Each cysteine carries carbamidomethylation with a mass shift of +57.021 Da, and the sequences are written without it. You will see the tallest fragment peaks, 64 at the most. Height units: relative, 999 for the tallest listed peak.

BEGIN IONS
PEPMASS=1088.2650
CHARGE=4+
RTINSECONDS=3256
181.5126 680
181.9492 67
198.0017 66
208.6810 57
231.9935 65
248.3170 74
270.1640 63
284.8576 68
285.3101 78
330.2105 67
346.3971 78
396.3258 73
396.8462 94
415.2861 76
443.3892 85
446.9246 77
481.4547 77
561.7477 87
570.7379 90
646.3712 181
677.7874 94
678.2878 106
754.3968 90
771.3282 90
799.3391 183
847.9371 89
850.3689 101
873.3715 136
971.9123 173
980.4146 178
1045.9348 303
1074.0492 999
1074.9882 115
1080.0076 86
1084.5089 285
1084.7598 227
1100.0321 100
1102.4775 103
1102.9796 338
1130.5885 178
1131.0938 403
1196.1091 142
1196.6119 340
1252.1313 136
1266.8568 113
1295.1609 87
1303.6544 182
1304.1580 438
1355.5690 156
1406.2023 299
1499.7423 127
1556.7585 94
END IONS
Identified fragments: 646.3712 [y6], 1074.0492 [y19(2+)], 1130.5885 [y20(2+)], 1196.1091 [y21(2+)], 1303.6544 [y23(2+)], 570.7379 [b10(2+)], 677.7874 [b12(2+)], 799.3391 [b14(2+)], 980.4146 [b17(2+)], 1045.9348 [b18(2+)], 1102.4775 [b19(2+)], 678.2878 [b12(2+) isotope], 1131.0938 [y20(2+) isotope], 1196.6119 [y21(2+) isotope], 1304.1580 [y23(2+) isotope]
First choice: SADHTFESHQVDWGFSQMLPLQDLNSGYLREDGAMVIR [60%]
Precursor neutral mass: 4349.031 Da

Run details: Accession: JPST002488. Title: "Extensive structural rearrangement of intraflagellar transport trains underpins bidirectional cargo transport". Sample: Chlamydomonas reinhardtii. Sample details: strain: CC-4422 (dhc1b-3, mt+); genotype: dhc1b-3 temperature-sensitive dynein-2 heavy chain mutant; material: cilia; treatment: 34 °C for 10 hours, in situ DSSO cross-linking; medium: Tris-acetate-phosphate (TAP); extract: DSSO cross-linked peptides, size exclusion chromatography fraction; fraction: SEC A4. Proteolysis was carried out with trypsin. These spectra were measured on Orbitrap Eclipse.